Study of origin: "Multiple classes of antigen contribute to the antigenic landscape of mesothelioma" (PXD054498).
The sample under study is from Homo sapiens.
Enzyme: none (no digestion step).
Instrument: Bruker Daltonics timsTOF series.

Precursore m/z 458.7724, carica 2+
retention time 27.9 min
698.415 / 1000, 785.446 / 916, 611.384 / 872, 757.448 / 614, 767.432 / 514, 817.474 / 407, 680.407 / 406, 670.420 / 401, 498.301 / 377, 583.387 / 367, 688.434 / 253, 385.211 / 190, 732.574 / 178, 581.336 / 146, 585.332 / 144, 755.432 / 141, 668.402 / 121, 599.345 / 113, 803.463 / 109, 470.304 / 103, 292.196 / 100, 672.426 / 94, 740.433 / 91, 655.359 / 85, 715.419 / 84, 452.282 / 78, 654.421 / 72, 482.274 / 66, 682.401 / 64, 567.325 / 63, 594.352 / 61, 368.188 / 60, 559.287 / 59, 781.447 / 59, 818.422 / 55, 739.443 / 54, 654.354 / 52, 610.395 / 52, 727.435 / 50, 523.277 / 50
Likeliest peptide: VERLISSL 70% / DLRLLSSL 30%
More than one peptide fits the precursor and some of the fragments.
Identified fragments (top candidate):
368.188	b(3)-NH3
470.304	a(4)
498.301	b(4)
583.387	a(5)
594.352	b(5)-NH3
611.384	b(5)
670.420	y(6)-H2O
680.407	b(6)-H2O
688.434	y(6)
698.415	b(6)
757.448	a(7)
767.432	b(7)-H2O
785.446	b(7)
817.474	y(7)